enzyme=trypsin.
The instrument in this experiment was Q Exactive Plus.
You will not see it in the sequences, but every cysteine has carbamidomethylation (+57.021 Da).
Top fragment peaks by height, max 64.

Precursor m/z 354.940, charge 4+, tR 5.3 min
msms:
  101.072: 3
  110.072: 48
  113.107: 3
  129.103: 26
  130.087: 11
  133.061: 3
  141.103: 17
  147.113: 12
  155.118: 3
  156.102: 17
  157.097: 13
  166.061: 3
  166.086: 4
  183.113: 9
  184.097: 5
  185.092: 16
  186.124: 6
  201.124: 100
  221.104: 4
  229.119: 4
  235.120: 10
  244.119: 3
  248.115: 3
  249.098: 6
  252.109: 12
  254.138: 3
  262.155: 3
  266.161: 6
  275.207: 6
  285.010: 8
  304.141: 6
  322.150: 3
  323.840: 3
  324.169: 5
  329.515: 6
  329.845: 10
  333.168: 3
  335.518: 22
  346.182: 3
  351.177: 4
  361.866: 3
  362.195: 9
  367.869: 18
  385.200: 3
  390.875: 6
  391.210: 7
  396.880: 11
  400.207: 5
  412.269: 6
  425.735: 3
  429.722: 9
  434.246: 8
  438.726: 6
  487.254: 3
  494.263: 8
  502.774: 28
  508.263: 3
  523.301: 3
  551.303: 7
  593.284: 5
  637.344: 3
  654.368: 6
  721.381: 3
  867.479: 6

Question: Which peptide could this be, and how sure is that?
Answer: DISPHNVNQHKK
How sure: 0.99

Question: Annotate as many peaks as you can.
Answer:
201.12,a2
110.07,imm(H)
502.77,y8++
129.10,y1-H2O
335.52,y8+++
367.87,y9+++
185.09,internal SP
157.10,internal SP-CO
252.11,internal HN
147.11,y1
396.88,y10+++
130.09,y1-NH3
235.12,internal PH
494.26,y8-NH3++
434.25,y7++
551.30,y9++
304.14,internal SPH-H2O
266.16,internal HK
654.37,y5
412.27,y3
867.48,y7
275.21,y2
229.12,b2
351.18,internal HNV
101.07,imm(Q)
425.74,y7-NH3++
523.30,y4-NH3
262.16,y4-NH3++
508.26,internal NQHK
637.34,y5-NH3
322.15,internal SPH

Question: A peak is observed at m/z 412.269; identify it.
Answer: Peak m/z 412.269 -> y3: the last 3 residues (HKK), charge 1+.